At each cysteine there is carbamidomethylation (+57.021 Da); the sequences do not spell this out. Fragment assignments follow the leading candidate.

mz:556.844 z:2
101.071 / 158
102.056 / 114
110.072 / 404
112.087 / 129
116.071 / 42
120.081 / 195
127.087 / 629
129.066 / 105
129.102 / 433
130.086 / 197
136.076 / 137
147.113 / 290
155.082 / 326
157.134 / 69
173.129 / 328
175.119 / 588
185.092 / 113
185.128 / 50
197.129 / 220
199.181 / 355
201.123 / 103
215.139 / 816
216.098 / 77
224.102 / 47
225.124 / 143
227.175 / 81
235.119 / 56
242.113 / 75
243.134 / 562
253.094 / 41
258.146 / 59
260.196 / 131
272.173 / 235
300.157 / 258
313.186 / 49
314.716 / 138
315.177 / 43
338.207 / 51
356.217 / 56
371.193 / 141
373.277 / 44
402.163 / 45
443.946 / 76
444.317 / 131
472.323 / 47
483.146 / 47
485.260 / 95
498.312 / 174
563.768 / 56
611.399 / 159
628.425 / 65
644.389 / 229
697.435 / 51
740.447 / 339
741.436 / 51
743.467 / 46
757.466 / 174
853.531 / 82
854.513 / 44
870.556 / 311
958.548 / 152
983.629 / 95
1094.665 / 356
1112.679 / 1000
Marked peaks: 102.056 = a1; 112.087 = R-NH3 immonium; 175.119 = y1; 215.139 = a2; 225.124 = b2-H2O; 243.134 = b2; 314.716 = y5++; 338.207 = b3-H2O; 356.217 = b3; 485.260 = b4; 498.312 = y4-NH3; 611.399 = y5-NH3; 628.425 = y5; 740.447 = y6-NH3; 757.466 = y6; 853.531 = y7-NH3; 870.556 = y7; 983.629 = y8; 1112.679 = parent
Proposed peptide: ELIEIAIRR (very strong, 99%)
PTMs: none | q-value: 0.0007 | Precursor neutral mass: 1111.673 Da

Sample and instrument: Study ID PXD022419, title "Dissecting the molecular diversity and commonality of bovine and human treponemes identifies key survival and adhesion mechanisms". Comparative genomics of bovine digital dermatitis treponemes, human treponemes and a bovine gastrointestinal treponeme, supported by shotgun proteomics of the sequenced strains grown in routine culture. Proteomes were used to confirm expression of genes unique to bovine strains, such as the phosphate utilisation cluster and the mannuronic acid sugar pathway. The sample: material: cell pellet. Peptides were generated by digestion with trypsin. MS used: Q Exactive.